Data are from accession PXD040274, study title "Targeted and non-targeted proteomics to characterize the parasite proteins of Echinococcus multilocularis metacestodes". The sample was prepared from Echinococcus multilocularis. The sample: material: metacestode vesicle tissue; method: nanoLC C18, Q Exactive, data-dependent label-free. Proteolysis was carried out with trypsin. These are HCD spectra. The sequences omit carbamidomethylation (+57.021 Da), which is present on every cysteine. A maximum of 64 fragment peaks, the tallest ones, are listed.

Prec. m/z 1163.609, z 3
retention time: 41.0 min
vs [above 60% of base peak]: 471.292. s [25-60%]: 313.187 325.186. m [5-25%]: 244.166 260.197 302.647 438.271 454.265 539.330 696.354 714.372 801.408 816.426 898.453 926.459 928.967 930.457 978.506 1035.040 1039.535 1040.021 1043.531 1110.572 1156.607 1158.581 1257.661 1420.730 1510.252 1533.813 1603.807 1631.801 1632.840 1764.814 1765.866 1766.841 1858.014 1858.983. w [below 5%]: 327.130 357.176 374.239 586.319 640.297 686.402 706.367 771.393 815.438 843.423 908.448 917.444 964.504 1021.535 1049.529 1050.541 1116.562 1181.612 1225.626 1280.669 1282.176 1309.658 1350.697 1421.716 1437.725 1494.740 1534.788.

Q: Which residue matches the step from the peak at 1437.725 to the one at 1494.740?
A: The distance between the peaks is 57.015, which fits the residue mass of glycine (G), 57.021.

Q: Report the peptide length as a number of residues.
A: 33 residues long.

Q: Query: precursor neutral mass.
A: Evaluating 3 × (m/z − 1.00728) gives 3487.805 Da.

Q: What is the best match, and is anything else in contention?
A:
1. TELGSSTLHLAAQQGHPQVIYTLLESGADPNLK: confident, 99%

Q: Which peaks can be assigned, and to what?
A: 260.197 y2 +LK, 374.239 y3 +N, 471.292 y4 +P, 586.319 y5 +D, 714.372 y7 +GA, 801.408 y8 +S, 930.457 y9 +E, 1043.531 y10 +L, 1156.607 y11 +L, 1257.661 y12 +T, 1420.730 y13 +Y, 1533.813 y14 +I, 1858.014 y17 +PQV, 1225.626 y23(2+), 1282.176 y24(2+) +L, 1350.697 y25(2+) +H, 926.459 b9, 1039.535 b10 +L, 1110.572 b11 +A, 1181.612 b12 +A, 1309.658 b13 +Q, 1437.725 b14 +Q, 1494.740 b15 +G, 1631.801 b16 +H, 816.426 b16(2+), 928.967 b18(2+) +PQ, 978.506 b19(2+) +V, 1035.040 b20(2+) +I, 1116.562 b21(2+) +Y, 454.265 y4-NH3, 696.354 y7-H2O, 771.393 b8-H2O, 908.448 b9-H2O, 1021.535 b10-H2O, 1158.581 b22-NH3(2+), 1603.807 a16, 325.186 int PQV, 327.130 int DPN, 438.271 int PQVI

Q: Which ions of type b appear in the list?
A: b9, b10, b11, b12, b13, b14, b15, b16, b18, b19, b20 and b21.

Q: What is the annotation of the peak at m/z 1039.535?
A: The ion at m/z 1039.535 is b10, corresponding to the first 10 residues (TELGSSTLHL), charge 1+.

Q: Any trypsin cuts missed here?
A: None present.